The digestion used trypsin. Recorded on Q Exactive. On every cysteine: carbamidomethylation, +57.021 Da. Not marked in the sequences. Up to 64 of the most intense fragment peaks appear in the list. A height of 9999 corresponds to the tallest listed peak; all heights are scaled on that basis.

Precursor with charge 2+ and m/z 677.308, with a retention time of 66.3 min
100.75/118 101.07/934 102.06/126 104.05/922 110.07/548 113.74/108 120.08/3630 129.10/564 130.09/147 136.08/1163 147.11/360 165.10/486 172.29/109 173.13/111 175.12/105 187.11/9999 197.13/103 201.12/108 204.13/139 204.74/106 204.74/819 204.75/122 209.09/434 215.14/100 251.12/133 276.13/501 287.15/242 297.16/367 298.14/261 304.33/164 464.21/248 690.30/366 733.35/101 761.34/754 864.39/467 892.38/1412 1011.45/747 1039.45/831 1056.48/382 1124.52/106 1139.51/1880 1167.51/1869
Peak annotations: 187.11 = y2; 120.08 = imm. F; 1139.51 = a9; 1167.51 = b9; 892.38 = b7; 101.07 = imm. Q; 104.05 = imm. M; 1039.45 = b8; 761.34 = b6; 1011.45 = a8; 276.13 = int. FQ; 864.39 = a7; 297.16 = y3-H2O; 690.30 = b5; 298.14 = y3-NH3; 464.21 = b3; 287.15 = b2-NH3; 102.06 = imm. E; 733.35 = a6
ID: FRCPEAMFQPA
How sure: 99%
Formula: C60H88N16O16S2 | Intensity explained: 80% | Neutral mass: 1352.601 Da | Order taken from the database: F1-C3, P4-E5, P10-A11